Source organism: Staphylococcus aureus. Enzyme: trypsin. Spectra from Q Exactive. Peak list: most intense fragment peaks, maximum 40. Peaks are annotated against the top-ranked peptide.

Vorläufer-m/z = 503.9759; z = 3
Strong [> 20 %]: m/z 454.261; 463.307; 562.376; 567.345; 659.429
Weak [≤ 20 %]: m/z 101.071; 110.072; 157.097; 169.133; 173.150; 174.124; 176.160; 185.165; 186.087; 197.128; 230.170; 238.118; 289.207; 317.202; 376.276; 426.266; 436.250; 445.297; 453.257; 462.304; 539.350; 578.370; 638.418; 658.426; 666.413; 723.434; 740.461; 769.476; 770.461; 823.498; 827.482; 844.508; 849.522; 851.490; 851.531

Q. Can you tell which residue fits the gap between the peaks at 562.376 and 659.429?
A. They sit 97.053 apart, and that matches proline (P) (residue mass 97.053).

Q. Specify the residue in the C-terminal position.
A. It is lysine (K).

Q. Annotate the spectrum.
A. 376.28 is y1, 463.31 is y2, 562.38 is y3, 659.43 is y4, 844.51 is y6, 317.20 is b1, 454.26 is b2, 567.35 is b3, 666.41 is b4, 723.43 is b5, 851.49 is b6, 445.30 is y2-H2O, 769.48 is y5-H2O, 770.46 is y5-NH3, 827.48 is y6-NH3, 436.25 is b2-H2O, 289.21 is a1, 426.27 is a2, 539.35 is a3, 638.42 is a4, 823.50 is a6, 157.10 is internal-VG, 169.13 is internal-PV-CO, 186.09 is internal-GQ, 197.13 is internal-PV, 101.07 is Q immonium, 110.07 is H immonium, 230.17 is intact tag

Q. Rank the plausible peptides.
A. (tmt)-SHIVGQPVSK(tmt)
Match probability: 0.99